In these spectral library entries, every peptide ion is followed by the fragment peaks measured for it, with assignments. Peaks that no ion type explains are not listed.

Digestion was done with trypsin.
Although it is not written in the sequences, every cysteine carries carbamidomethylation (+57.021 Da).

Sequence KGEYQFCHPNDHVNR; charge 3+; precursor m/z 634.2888
<peaks>
m/z 175.1194 I 4.9 y1
m/z 186.1246 I 1.9 b2
m/z 289.1612 I 2.7 y2
m/z 292.1298 I 3.2 int YQ
m/z 297.1576 I 1.4 b3-H2O
m/z 327.1306 I 1.6 int PND
m/z 388.2314 I 2.9 y3
m/z 525.2912 I 30.1 y4
m/z 525.7278 I 2.0 b8^2+
m/z 628.6075 I 4.3 precursor-NH3^3+
m/z 640.3230 I 3.4 y5
m/z 648.2884 I 1.5 y10^2+
m/z 754.3551 I 5.9 y6
m/z 834.3806 I 2.6 y7-NH3
m/z 851.4127 I 100.0 y7
m/z 878.3723 I 2.3 y14-NH3^2+
m/z 913.3947 I 9.4 b7
m/z 988.4764 I 2.7 y8
m/z 1022.4604 I 1.4 a8
m/z 1050.4520 I 22.4 b8
m/z 1148.5018 I 1.7 y9
m/z 1295.5933 I 1.8 y10
m/z 1406.6025 I 2.7 y11-NH3
m/z 1586.6918 I 9.8 y12
m/z 1772.7578 I 30.4 y14
m/z 1900.8546 I 51.7 precursor
</peaks>
How sure: 99%

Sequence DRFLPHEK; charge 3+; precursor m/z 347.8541
<peaks>
m/z 84.0453 I 1.1 immonium E-H2O
m/z 84.0816 I 36.8 immonium K-NH3
m/z 86.0972 I 94.4 immonium L/I
m/z 88.0401 I 3.5 a1
m/z 110.0717 I 20.7 immonium H
m/z 120.0813 I 27.6 immonium F
m/z 129.1024 I 11.5 y1-H2O
m/z 130.0865 I 8.8 y1-NH3
m/z 147.1129 I 7.4 y1
m/z 207.1245 I 3.2 int PH-CO
m/z 235.1191 I 46.9 int PH
m/z 239.1141 I 3.6 int HE-CO
m/z 249.0988 I 5.1 int HE-H2O
m/z 255.1092 I 17.1 b2-NH3
m/z 258.1454 I 16.6 y2-H2O
m/z 267.1094 I 17.2 int HE
m/z 272.1357 I 53.5 b2
m/z 276.1555 I 11.9 y2
m/z 304.1782 I 4.6 int RF
m/z 364.1613 I 10.2 int PHE
m/z 391.2096 I 19.8 a3
m/z 395.2057 I 1.2 y3-H2O
m/z 402.1773 I 1.9 b3-NH3
m/z 413.2148 I 33.6 y3
m/z 417.2635 I 3.4 int RFL
m/z 419.2043 I 100.0 b3
m/z 492.2568 I 4.8 y4-H2O
m/z 504.2938 I 28.5 a4
m/z 510.2678 I 86.6 y4
m/z 532.2891 I 58.5 b4
m/z 629.3388 I 4.4 b5
m/z 738.4061 I 8.6 a6
m/z 766.4013 I 9.1 b6
m/z 926.5234 I 3.7 y7
m/z 1041.5497 I 39.3 precursor
</peaks>
How sure: 99%